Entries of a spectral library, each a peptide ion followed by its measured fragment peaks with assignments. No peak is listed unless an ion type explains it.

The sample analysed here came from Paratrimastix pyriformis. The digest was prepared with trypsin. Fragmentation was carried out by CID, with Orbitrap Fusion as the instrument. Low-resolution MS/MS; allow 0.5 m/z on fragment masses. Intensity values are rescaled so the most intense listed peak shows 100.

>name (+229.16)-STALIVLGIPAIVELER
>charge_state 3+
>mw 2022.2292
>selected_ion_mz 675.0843
- 407.76 [32] "b6++"
- 464.16 [55] "y8++"
- 492.90 [100] "b8++"
- 546.32 [5] "y4+"
- 715.52 [11] "b5+"
- 739.38 [12] "b13++"
- 758.59 [5] "y6+"
- 814.54 [18] "b6+"
- 815.41 [5] "b6+ 13C"
- 926.53 [100] "y8+"
- 927.80 [13] "b7+"
- 984.53 [21] "b8+"
- 1039.73 [4] "y9+"
Assignment confidence: 99%

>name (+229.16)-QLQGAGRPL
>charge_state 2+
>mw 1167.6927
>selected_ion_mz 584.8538
- 229.26 [10] "y2+"
- 330.32 [4] "a1+"
- 358.25 [14] "b1+"
- 442.24 [2] "y4+"
- 470.90 [100] "b7++"
- 513.38 [2] "y5+"
- 519.44 [6] "b8++"
- 570.30 [10] "y6+"
- 576.18 [22] "precursor-H2O++"
- 599.31 [10] "b3+"
- 656.41 [5] "b4+"
- 681.39 [4] "y7-NH3+"
- 698.39 [8] "y7+"
- 699.55 [2] "y7+ 13C"
- 727.47 [9] "b5+"
- 811.51 [18] "y8+"
- 923.56 [16] "b7-NH3+"
Assignment confidence: 99%

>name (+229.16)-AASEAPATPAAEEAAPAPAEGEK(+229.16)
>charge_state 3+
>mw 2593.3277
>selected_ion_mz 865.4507
- 358.24 [2] "y1-H2O+"
- 376.35 [4] "y1+"
- 430.45 [12] "y6++"
- 514.50 [39] "y8++"
- 549.96 [8] "y9++"
- 562.53 [8] "y3+"
- 588.36 [3] "b4+"
- 649.12 [8] "b12++"
- 659.35 [19] "b5+"
- 660.34 [5] "b5+ 13C"
- 691.31 [4] "y4+"
- 704.49 [4] "b13-H2O++"
- 713.17 [8] "b13++"
- 739.97 [4] "b14-H2O++"
- 749.36 [62] "b14++"
- 784.69 [100] "b15++"
- 827.38 [5] "b7+"
- 833.00 [3] "b16++"
- 834.09 [5] "y15++"
- 859.53 [12] "y6+"
- 860.53 [3] "y6+ 13C"
- 928.52 [26] "b8+"
- 929.59 [13] "b8+ 13C"
- 1027.61 [92] "y8+"
- 1028.78 [64] "y8+ 13C"
- 1096.51 [2] "b10+"
- 1097.49 [2] "b10+ 13C"
- 1098.64 [10] "y9+"
- 1099.72 [7] "y9+ 13C"
- 1167.69 [3] "b11+"
- 1168.80 [3] "b11+ 13C"
- 1496.86 [2] "b14+"
- 1497.88 [2] "b14+ 13C"
- 1567.89 [10] "b15+"
Assignment confidence: 99%

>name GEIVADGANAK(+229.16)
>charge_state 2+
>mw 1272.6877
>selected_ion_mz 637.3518
- 187.20 [3] "b2+"
- 272.23 [3] "a3+"
- 300.25 [26] "b3+"
- 371.26 [14] "a4+"
- 376.29 [80] "y1+"
- 377.13 [4] "y1+ 13C"
- 399.28 [27] "b4+"
- 438.26 [4] "y7++"
- 442.26 [9] "a5+"
- 447.30 [54] "y2+"
- 448.29 [4] "y2+ 13C"
- 452.26 [3] "b5-H2O+"
- 470.28 [26] "b5+"
- 487.72 [37] "y8++"
- 544.29 [23] "y3-NH3+ or y9++"
- 561.36 [88] "y3+"
- 562.40 [8] "y3+ 13C"
- 567.24 [9] "b6-H2O+"
- 585.25 [36] "b6+"
- 624.35 [4] "b7-H2O+"
- 628.61 [100] "precursor-H2O++"
- 632.31 [16] "y4+"
- 689.41 [63] "y5+"
- 690.56 [3] "y5+ 13C"
- 695.34 [15] "b8-H2O+"
- 713.34 [46] "b8+"
- 714.38 [3] "b8+ 13C"
- 804.47 [74] "y6+"
- 810.37 [12] "b9-NH3+"
- 827.36 [23] "b9+"
- 857.43 [3] "y7-H2O+"
- 858.50 [4] "y7-NH3+"
- 875.58 [74] "y7+"
- 880.43 [7] "b10-H2O+"
- 881.50 [15] "b10-NH3+"
- 898.56 [48] "b10+"
- 974.63 [14] "y8+"
Assignment confidence: 99%

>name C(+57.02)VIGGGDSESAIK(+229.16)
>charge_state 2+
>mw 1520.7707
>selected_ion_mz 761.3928
- 232.23 [15] "a2+"
- 260.10 [21] "b2+"
- 345.23 [4] "a3+"
- 373.24 [19] "b3+"
- 376.32 [69] "y1+"
- 487.27 [7] "b5+"
- 489.36 [38] "y2+"
- 544.22 [6] "b6+"
- 560.31 [16] "y3+"
- 631.74 [100] "y11++"
- 647.32 [40] "y4+"
- 648.31 [7] "y4+ 13C"
- 659.17 [11] "b7+"
- 752.36 [56] "precursor-H2O++"
- 776.48 [13] "y5+"
- 863.52 [26] "y6+"
- 875.47 [16] "b9+"
- 962.40 [9] "b10+"
- 978.59 [15] "y7+"
- 1015.59 [9] "b11-H2O+"
- 1033.43 [15] "b11+"
- 1035.62 [21] "y8+"
- 1092.68 [27] "y9+"
- 1118.51 [4] "a12+"
- 1128.55 [15] "b12-H2O+"
- 1146.55 [44] "b12+"
- 1149.71 [100] "y10+"
- 1262.78 [27] "y11+"
Assignment confidence: 99%